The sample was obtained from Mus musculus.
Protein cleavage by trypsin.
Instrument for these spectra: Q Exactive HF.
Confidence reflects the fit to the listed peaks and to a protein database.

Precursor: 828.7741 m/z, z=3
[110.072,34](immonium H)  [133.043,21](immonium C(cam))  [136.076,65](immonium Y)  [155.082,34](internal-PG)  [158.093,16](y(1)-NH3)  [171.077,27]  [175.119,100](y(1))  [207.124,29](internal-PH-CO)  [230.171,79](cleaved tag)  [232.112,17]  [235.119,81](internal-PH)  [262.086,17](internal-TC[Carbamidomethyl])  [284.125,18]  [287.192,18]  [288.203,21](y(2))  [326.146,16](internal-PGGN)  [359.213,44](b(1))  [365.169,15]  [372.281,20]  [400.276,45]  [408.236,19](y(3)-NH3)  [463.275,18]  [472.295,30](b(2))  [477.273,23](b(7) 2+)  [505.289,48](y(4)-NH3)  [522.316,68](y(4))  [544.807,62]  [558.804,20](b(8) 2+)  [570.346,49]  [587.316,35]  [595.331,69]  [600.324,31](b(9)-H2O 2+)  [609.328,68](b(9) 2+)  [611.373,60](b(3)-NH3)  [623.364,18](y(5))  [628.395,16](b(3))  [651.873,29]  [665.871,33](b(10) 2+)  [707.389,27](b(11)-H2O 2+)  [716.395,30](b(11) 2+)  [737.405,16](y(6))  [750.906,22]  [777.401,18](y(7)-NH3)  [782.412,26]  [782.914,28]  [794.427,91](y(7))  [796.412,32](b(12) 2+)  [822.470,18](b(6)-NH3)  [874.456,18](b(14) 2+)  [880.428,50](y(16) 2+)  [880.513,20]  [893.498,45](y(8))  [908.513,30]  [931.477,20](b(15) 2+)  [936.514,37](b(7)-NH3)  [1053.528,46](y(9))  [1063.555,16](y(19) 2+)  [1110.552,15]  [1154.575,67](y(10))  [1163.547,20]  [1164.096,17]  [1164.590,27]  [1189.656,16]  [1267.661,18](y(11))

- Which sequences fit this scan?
  1. [TMT6plex]-EIRPGGNYTITC[Carbamidomethyl]VGNTPHLR	firm, 99%

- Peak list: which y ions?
  y1, y2, y4, y5, y6, y7, y8, y9, y10, y11, y16 and y19.

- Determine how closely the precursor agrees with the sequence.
  Expected m/z 828.7708; deviation +4.0 ppm.

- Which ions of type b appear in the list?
  b1, b2, b3, b7, b8, b9, b10, b11, b12, b14 and b15.